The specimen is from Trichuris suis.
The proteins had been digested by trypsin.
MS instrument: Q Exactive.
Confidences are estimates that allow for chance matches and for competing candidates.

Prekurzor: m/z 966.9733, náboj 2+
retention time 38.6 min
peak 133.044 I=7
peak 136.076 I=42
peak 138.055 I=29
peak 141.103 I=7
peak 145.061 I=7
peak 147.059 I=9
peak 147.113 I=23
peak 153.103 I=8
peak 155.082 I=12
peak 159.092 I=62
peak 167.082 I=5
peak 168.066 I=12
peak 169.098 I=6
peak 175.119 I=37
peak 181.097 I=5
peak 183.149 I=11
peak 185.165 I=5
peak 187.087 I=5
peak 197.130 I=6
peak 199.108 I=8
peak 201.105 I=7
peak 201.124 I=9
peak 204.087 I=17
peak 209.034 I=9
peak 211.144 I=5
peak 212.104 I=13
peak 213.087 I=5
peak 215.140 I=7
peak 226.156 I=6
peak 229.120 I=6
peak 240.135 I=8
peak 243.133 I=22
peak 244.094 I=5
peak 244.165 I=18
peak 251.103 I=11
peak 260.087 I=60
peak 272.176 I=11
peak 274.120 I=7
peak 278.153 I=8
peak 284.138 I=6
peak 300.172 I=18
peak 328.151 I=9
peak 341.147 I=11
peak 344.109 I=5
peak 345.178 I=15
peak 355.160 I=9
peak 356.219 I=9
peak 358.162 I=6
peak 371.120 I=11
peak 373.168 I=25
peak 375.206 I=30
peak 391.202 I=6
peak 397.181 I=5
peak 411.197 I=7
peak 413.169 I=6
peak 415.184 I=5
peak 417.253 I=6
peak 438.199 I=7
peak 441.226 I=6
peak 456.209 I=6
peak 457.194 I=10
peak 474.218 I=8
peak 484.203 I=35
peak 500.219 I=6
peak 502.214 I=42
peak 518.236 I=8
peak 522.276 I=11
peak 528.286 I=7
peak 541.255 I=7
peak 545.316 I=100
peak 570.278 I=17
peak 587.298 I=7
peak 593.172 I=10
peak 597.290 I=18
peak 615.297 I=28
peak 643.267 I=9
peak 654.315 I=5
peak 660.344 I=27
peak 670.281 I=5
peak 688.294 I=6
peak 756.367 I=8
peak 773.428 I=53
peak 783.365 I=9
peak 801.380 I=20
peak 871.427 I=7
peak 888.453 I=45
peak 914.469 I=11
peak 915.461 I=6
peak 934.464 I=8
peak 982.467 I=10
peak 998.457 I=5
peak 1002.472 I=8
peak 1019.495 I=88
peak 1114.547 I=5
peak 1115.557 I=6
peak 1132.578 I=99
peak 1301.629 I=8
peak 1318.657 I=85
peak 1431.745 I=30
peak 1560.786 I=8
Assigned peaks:
ion	m/z
y1	175.119
y3	417.253
y5	545.316
y6	660.344
y7	773.428
y8	888.453
y9	1019.495
y10	1132.578
y11	1318.657
y12	1431.745
y13	1560.786
b2	145.061
b3	260.087
b4	373.168
b5	502.214
b6	615.297
b7	801.380
b8	914.469
y5-NH3	528.286
y8-NH3	871.427
y9-NH3	1002.472
y10-NH3	1115.557
y11-NH3	1301.629
b4-H2O	355.160
b5-H2O	484.203
b6-H2O	597.290
b7-H2O	783.365
a4	345.178
a5	474.218
internal DL-CO	201.124
internal LE-CO	215.140
internal DL	229.120
internal LE	243.133
internal DGA	244.094
internal LW-CO	272.176
internal LW	300.172
internal LEL	356.219
internal DLE	358.162
internal GDLE	415.184
imm W	159.092
Top hit: SGDLELWLMDIDGANKR - 0.99
Elemental formula: C83H133N23O28S | Theoretical neutral mass: 1931.9411 Da | Mass error: -4.7 ppm | Bond coverage: 13 of 16 | Order not fixed by the main ion series: S1-G2, G13-A14, N15-K16